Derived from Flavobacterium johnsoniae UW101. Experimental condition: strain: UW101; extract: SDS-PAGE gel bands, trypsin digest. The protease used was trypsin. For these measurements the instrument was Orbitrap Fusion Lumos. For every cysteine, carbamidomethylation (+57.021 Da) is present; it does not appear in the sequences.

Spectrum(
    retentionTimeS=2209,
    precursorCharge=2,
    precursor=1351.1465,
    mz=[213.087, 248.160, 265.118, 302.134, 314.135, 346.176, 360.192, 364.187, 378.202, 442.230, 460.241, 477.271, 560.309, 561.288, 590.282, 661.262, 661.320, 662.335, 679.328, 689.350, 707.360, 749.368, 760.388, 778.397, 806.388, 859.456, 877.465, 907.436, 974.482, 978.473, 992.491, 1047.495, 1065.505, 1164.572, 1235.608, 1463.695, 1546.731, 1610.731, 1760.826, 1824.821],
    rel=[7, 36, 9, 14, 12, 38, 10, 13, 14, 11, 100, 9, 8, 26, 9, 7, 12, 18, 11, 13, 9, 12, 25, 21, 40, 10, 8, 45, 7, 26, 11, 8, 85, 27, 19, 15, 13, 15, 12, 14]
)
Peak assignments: 248.160: y2 +TK, 460.241: y4 +PD, 561.288: y5 +T, 662.335: y6 +T, 749.368: y7 +S, 806.388: y8 +G, 907.436: y9 +T, 978.473: y10 +A, 1065.505: y11 +S, 1164.572: y12 +V, 1235.608: y13 +A, 1463.695: y15 +NN, 1610.731: y16 +M[Oxidation], 1824.821: y18 +DV, 364.187: b3 +VTY, 477.271: b4 +L, 707.360: b6 +TE, 778.397: b7 +A, 877.465: b8 +V, 992.491: b9 +D, 442.230: y4-H2O, 1047.495: y11-H2O, 1546.731: y16-CH4SO, 1760.826: y18-CH4SO, 346.176: b3-H2O, 560.309: b5-H2O, 689.350: b6-H2O, 760.388: b7-H2O, 859.456: b8-H2O, 974.482: b9-H2O, 213.087: int(PD), 265.118: int(TY), 302.134: int(TEA), 314.135: int(TPD), 360.192: int(TYL-H2O), 378.202: int(TYL)
Proposed peptide: VTYLTEAVDVM[Oxidation]NNAVSATGSTTPDTK
Conf.: 99%
Modifications: oxidation on M11 | Chemical formula: C113H185N29O45S | Precursor error: -0.6 ppm | Explained intensity: 95% | Backbone bonds with an ion: 19 of 25 | From protein: Uncharacterized protein (Fjoh_2068, A5FI74) | Protein positions: 541-566 | Taxon: Flavobacterium johnsoniae | Measured neutral mass: 2700.278 Da